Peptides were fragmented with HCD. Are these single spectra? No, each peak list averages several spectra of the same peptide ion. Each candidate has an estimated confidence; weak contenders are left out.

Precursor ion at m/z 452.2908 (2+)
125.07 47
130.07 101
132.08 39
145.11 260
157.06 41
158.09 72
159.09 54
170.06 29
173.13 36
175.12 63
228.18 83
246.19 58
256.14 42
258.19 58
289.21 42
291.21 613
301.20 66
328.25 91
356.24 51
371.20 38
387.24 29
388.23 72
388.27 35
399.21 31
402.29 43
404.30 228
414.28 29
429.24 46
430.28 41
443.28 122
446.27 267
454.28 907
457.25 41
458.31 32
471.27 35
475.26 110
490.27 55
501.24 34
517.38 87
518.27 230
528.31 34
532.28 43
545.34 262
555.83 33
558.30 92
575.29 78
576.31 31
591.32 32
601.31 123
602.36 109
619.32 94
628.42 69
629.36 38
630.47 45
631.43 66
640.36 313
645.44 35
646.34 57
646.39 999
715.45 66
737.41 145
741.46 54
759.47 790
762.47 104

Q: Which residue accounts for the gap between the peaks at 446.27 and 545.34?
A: The spacing of 99.07 matches valine (V), whose residue mass is 99.07.

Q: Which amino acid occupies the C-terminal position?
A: Arginine, i.e. R.

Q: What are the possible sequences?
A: (itraq4)-LTVGLTR
Conf.: confident

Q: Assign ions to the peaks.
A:
| m/z | ion |
|---|---|
| 145.11 | cleaved tag |
| 158.09 | y1-NH3+ |
| 175.12 | y1+ |
| 258.19 | b1+ |
| 429.24 | y4-NH3+ |
| 443.28 | parent-H2O++ |
| 446.27 | y4+ |
| 458.31 | b3+ |
| 528.31 | y5-NH3+ |
| 545.34 | y5+ |
| 628.42 | b5+ |
| 629.36 | y6-NH3+ |
| 646.39 | y6+ |

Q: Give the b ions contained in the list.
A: b1, b3 and b5.

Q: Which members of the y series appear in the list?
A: y1, y4, y5 and y6.